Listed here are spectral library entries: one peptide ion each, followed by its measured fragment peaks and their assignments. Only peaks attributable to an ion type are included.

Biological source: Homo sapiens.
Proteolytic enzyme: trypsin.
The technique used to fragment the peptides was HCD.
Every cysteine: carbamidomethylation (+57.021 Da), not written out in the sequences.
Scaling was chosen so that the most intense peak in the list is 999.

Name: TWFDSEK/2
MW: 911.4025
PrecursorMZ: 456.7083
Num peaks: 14
102.0553 119 imm E
120.0808 816 imm F
129.1022 766 y1-H2O
130.0862 251 y1-NH3
147.1124 480 y1
159.0914 138 imm W
258.1451 112 y2-H2O
260.1390 882 a2
288.1333 243 b2
363.1865 354 y3
397.6704 144 y6-NH3 2+
478.2133 214 y4
625.2815 999 y5
811.3609 108 y6
How sure: firm, 99%